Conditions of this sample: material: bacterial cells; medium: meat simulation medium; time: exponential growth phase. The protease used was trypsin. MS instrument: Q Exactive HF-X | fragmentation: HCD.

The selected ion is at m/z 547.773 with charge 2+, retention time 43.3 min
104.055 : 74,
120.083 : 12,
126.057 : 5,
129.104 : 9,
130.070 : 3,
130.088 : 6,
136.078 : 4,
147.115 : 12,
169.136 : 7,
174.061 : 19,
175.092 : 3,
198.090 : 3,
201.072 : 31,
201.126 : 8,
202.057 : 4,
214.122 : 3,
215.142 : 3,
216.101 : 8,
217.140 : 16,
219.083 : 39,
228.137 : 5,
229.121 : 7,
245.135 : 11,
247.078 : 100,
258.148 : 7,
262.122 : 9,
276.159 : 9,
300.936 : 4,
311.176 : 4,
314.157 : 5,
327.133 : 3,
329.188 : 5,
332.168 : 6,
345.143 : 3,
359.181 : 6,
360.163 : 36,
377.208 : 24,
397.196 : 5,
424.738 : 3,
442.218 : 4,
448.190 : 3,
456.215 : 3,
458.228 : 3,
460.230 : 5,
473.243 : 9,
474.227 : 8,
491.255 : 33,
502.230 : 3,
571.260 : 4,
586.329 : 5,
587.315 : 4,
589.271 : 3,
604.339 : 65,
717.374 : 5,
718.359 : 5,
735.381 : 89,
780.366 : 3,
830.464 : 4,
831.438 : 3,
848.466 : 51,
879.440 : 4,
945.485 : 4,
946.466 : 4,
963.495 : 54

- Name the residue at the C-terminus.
  Lysine (K).

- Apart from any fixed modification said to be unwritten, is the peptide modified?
  No, none to report.

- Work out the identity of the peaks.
  104.055 is immonium M, 129.104 is y1-H2O, 130.088 is y1-NH3, 147.115 is y1, 198.090 is int. NT-H2O, 201.126 is int. DI-CO, 216.101 is int. NT, 217.140 is int. IM-CO, 219.083 is a2, 228.137 is int. LN, 229.121 is int. DI, 245.135 is int. IM, 247.078 is b2, 258.148 is y2-H2O, 276.159 is y2, 311.176 is int. LNT-H2O, 327.133 is int. NTE-H2O, 329.188 is int. LNT, 332.168 is a3, 345.143 is int. NTE, 359.181 is int. MLN, 360.163 is b3, 377.208 is y3, 424.738 is y7 2+, 458.228 is int. LNTE, 460.230 is int. MLNT, 473.243 is y4-H2O, 474.227 is y4-NH3, 491.255 is y4, 586.329 is y5-H2O, 587.315 is y5-NH3, 604.339 is y5, 717.374 is y6-H2O, 718.359 is y6-NH3, 735.381 is y6, 831.438 is y7-NH3, 848.466 is y7, 945.485 is y8-H2O, 946.466 is y8-NH3, 963.495 is y8

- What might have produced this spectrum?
  MDIMLNTEK, confident, 99%